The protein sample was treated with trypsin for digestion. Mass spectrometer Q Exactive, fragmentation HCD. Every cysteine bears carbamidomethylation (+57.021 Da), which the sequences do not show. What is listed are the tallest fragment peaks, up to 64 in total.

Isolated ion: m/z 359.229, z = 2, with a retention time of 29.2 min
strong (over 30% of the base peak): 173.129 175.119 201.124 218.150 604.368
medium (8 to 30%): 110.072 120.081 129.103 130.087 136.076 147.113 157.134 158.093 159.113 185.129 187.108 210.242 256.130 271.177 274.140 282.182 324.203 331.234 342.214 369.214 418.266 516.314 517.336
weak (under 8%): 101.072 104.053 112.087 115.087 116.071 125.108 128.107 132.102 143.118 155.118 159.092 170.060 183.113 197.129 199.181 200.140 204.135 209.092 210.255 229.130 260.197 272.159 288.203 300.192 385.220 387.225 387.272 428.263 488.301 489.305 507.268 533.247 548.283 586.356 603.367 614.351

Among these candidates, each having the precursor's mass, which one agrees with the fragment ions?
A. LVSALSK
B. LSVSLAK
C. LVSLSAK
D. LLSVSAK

B
Count the b and y ions that match: 4 for A, 9 for B, 5 for C and 3 for D.

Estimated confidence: 99%
Fragment matches: 173.13 [a2], 604.37 [y6], 218.15 [y2], 201.12 [b2], 418.27 [y4], 129.10 [y1-18], 147.11 [y1], 517.34 [y5], 130.09 [y1-17], 274.14 [SVS internal], 369.21 [b4-18], 331.23 [y3], 256.13 [SVS-18 internal], 282.18 [b3-18], 200.14 [y2-18], 272.16 [SLA internal], 586.36 [y6-18], 300.19 [b3], 387.23 [b4], 183.11 [b2-18]